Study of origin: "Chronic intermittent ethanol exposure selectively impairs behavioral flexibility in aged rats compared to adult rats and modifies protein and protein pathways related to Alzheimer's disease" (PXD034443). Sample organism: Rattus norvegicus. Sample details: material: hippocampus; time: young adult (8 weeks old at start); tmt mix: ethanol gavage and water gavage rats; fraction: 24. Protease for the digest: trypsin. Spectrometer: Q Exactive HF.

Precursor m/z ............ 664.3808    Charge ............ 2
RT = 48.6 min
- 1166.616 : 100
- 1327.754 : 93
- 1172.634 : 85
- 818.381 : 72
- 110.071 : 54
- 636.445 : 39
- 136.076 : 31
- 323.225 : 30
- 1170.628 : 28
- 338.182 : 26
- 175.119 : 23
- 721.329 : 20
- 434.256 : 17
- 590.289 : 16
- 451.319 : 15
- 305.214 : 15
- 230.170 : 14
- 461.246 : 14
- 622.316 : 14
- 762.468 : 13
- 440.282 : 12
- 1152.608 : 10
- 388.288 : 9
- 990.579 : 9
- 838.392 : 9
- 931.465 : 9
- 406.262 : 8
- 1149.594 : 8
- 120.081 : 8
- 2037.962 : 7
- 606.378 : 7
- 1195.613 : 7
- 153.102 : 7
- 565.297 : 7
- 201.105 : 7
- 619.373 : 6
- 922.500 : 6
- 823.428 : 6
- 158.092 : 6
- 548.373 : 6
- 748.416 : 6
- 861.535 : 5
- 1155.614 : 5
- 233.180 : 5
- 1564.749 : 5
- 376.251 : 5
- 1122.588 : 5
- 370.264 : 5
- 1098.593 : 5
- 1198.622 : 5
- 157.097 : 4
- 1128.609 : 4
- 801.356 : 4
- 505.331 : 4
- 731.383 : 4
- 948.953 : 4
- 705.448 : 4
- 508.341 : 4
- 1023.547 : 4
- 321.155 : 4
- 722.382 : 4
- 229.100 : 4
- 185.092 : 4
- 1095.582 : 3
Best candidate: (+304.21)-TVTVGVEYR
Match confidence: 99%
Mass error: +0.2 ppm; Explained intensity: 27%; Source protein: Intercellular adhesion molecule 5 (Icam5, D4A435); Neutral mass: 1326.747 Da
Annotated peaks: 175.12 -> y1; 338.18 -> y2; 722.38 -> y6; 823.43 -> y7; 922.50 -> y8; 406.26 -> b1; 505.33 -> b2; 606.38 -> b3; 705.45 -> b4; 762.47 -> b5; 861.54 -> b6; 990.58 -> b7; 158.09 -> y1-NH3; 321.16 -> y2-NH3; 1327.75 -> precursor; 136.08 -> imm Y; 305.21 -> tag ion